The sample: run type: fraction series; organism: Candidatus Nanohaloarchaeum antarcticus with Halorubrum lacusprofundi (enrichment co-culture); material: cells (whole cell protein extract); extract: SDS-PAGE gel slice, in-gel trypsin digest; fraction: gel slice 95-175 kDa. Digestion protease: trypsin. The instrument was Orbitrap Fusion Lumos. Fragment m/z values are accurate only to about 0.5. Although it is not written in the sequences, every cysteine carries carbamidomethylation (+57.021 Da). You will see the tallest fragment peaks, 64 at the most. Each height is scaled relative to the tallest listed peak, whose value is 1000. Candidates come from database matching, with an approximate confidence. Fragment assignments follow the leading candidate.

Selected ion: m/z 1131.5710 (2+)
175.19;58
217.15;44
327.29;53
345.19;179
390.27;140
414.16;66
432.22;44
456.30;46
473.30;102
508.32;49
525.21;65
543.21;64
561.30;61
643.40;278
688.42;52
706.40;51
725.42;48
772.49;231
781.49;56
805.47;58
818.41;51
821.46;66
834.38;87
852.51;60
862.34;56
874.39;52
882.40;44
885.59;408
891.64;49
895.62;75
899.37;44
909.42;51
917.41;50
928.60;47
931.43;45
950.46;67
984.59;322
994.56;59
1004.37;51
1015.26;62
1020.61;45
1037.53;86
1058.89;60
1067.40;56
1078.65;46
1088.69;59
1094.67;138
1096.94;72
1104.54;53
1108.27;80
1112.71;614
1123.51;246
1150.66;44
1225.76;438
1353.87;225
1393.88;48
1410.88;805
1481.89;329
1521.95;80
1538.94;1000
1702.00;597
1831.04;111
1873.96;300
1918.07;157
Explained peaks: 175.19 y1; 473.30 y4; 643.40 y6; 772.49 y7; 885.59 y8; 984.59 y9; 1112.71 y10; 1225.76 y11; 1353.87 y12; 1410.88 y13; 1481.89 y14; 1538.94 y15; 1702.00 y16; 1831.04 y17; 1918.07 y18; 217.15 b2; 432.22 b4; 561.30 b5; 781.49 b7; 852.51 b8; 909.42 b9; 1037.53 b10; 1150.66 b11; 456.30 y4-NH3; 1094.67 y10-H2O; 1393.88 y13-NH3; 1521.95 y15-NH3; 414.16 b4-H2O; 543.21 b5-H2O; 706.40 b6-H2O; 834.38 b8-H2O; 345.19 b3 or y3; 1123.51 precursor-NH3^2
Call: SEQSEYGAGQIQVLEGLQAVR, near certain, 99%
Mods: none; Formula: C96H156N28O35; Precursor mass error: -0.6 ppm; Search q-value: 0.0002; Measured neutral mass: 2261.127 Da; Order not fixed by the main ion series: S1-E2, G16-L17, Q18-V20